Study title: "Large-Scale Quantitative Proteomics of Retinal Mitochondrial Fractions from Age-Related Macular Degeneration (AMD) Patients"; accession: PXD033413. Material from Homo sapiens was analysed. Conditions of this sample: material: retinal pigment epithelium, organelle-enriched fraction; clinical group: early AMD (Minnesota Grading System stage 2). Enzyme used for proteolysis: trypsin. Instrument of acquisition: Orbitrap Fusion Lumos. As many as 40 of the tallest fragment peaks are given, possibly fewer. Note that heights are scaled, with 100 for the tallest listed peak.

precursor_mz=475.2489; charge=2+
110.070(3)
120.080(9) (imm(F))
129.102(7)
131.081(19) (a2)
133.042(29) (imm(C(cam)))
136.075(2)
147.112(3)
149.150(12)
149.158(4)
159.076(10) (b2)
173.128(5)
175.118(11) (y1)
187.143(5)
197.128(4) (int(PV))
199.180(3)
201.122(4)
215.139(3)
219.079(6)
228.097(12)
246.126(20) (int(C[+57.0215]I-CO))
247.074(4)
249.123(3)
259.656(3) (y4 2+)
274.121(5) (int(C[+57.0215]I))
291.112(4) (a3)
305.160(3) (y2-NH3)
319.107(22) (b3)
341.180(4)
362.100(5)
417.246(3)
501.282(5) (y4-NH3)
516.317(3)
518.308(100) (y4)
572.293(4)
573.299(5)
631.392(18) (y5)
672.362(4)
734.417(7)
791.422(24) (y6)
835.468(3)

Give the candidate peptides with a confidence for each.
1. SAC[+57.0215]IPVFR (95%)

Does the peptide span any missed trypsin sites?
No.

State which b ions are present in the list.
b2 and b3.

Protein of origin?
Alpha-1,3/1,6-mannosyltransferase ALG2 (ALG2, Q9H553), residues 118 to 125.

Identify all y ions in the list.
y1, y4, y5 and y6.